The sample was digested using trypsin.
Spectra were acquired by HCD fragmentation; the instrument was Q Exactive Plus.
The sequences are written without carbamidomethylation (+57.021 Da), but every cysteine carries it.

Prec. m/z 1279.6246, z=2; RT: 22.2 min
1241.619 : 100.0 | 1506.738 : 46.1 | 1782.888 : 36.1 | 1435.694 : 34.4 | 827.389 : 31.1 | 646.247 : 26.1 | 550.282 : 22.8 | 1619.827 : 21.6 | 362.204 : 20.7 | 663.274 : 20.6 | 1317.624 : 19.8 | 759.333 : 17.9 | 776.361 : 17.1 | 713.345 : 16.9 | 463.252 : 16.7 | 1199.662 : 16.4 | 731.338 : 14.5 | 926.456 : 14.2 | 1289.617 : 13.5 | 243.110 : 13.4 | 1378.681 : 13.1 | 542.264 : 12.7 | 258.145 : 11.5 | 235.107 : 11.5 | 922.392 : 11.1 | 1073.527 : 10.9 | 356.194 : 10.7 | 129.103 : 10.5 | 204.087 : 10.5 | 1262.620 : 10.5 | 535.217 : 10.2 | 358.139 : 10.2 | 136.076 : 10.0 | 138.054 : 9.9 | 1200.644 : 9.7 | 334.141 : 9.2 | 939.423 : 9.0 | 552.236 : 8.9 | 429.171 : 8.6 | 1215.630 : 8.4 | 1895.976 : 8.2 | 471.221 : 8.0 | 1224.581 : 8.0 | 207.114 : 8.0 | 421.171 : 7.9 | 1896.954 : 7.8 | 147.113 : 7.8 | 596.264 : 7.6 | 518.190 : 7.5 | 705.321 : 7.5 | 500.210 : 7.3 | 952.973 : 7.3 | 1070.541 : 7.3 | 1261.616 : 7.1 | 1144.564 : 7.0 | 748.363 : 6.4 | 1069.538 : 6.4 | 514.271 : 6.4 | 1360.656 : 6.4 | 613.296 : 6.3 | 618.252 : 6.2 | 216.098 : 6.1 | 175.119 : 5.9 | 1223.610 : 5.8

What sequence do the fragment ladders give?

The precursor ion (m/z 1279.6246, charge 2+) has a neutral mass of 2557.235 Da.

y ladder (C-terminus first), start = water + proton (19.018):
y1 147.113: +128.095 = K
y3 362.204: +215.091 = perhaps N + T, or Q + S (order unknown)
y4 463.252: +101.048 = T
y5 550.282: +87.030 = S
y6 713.345: +163.063 = Y
y7 827.389: +114.044 = N
y8 926.456: +99.067 = V
y9 1073.527: +147.071 = F
y10 1144.564: +71.037 = A
y11 1241.619: +97.055 = P
y12 1378.681: +137.062 = H
y13 1435.694: +57.013 = G
y14 1506.738: +71.044 = A
y15 1619.827: +113.089 = L/I
y16 1782.888: +163.061 = Y
y17 1895.976: +113.088 = L/I
Between the last y ion and the whole peptide (MH+): 662.27 = an unassigned stretch

b series read N-terminus first; origin at a proton (1.007):
b2 235.107: +234.100 = perhaps A + Y, or F + S, or H + P (order unknown)
b(n) 421.171: +186.064 = perhaps W, or A + D, or E + G (order unknown)
b(n) 535.217: +114.046 = N
b(n) 663.274: +128.057 = Q
b(n) 776.361: +113.087 = L/I
b(n) 939.423: +163.062 = Y
b(n) 1317.624: +378.201 = an unassigned stretch

Together the steps give [234.100 Da][186.064 Da]NQLYLAGHPAFVNYST[215.091 Da]K, with each open stretch written as its mass. Any L could be I.

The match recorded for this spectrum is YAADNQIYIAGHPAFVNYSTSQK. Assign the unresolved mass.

- YA: calculated 234.100, observed 234.100
- AD: calculated 186.064, observed 186.064
- SQ: calculated 215.091, observed 215.091
Calculated mass 2557.224 Da; observed 2557.235 Da.

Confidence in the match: very strong, 99%
Matched peaks:
147.11	y1
362.20	y3
463.25	y4
550.28	y5
713.35	y6
827.39	y7
926.46	y8
1073.53	y9
1144.56	y10
1241.62	y11
1378.68	y12
1435.69	y13
1506.74	y14
1619.83	y15
1782.89	y16
1895.98	y17
1069.54	y19++
235.11	b2
421.17	b4
535.22	b5
663.27	b6
776.36	b7
939.42	b8
1317.62	b12
129.10	y1-H2O
258.15	y2-NH3
1223.61	y11-H2O
1224.58	y11-NH3
1360.66	y12-H2O
518.19	b5-NH3
646.25	b6-NH3
759.33	b7-NH3
922.39	b8-NH3
207.11	a2
748.36	a7
216.10	int(SQ)
243.11	int(NQ)
356.19	int(NQI)
358.14	int(DNQ)
429.17	int(ADNQ)
471.22	int(DNQI)
136.08	Imm-Y